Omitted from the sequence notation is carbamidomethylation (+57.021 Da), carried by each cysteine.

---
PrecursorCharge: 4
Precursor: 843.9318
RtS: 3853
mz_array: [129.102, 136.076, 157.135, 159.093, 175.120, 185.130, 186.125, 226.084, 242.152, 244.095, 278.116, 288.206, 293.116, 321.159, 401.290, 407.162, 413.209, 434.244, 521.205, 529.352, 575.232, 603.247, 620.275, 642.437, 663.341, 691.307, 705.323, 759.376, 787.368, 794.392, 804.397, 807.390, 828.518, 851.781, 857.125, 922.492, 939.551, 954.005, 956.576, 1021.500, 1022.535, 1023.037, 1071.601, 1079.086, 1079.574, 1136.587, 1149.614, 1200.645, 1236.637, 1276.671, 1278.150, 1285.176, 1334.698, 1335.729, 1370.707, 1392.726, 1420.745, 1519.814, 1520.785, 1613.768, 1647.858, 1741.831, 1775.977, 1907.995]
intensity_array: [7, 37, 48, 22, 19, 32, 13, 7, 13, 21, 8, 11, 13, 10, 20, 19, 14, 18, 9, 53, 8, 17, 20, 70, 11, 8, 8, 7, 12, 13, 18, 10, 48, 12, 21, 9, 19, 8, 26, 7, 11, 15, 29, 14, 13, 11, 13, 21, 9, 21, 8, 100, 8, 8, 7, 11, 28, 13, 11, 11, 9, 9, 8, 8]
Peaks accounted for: {"y1 +R": 175.120, "y2 +L": 288.206, "y3 +L": 401.290, "y4 +Q": 529.352, "y5 +L": 642.437, "y6 +W": 828.518, "y7 +Q": 956.576, "y8 +D": 1071.601, "y9 +E": 1200.645, "y11 +GY": 1420.745, "y12 +V": 1519.814, "y13 +Q": 1647.858, "y14 +K": 1775.977, "y15^2 +M": 954.005, "y16^2 +H": 1022.535, "y17^2 +I": 1079.086, "y18^2 +D": 1136.587, "y20^2 +TV": 1236.637, "y21^2 +P": 1285.176, "y21^3": 857.125, "y22^2 +V": 1334.698, "b2 +LA": 185.130, "b3 +G": 242.152, "b7": 705.323, "b8 +V": 804.397, "y7-NH3": 939.551, "y21-NH3^2": 1276.671, "b8-NH3": 787.368, "a2": 157.135, "internal EN-H2O": 226.084, "internal EN": 244.095, "internal GGY": 278.116, "internal YE": 293.116, "internal YEN": 407.162, "internal PTVD": 413.209, "Imm-Y": 136.076, "Imm-W": 159.093, "y16^2 iso1": 1023.037}
Suggested sequence: LAGGYENVPTVDIHMKQVGYEDQWLQLLR
Probability correct: 99%
PTMs: none
Mass error: +0.3 ppm
Bonds covered: 22 of 28
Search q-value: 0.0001
Residues the ladder does not order: L1-A2, G4-N7, T10-V11, G19-Y20

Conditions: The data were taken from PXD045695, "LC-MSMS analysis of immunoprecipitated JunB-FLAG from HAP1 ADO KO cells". The sample comes from Homo sapiens. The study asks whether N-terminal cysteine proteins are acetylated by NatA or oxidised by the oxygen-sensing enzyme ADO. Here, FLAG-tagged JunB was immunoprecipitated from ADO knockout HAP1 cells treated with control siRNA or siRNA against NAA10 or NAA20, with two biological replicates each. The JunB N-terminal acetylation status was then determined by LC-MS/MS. Protease used: trypsin. Note that the data were acquired on Orbitrap Eclipse with HCD fragmentation.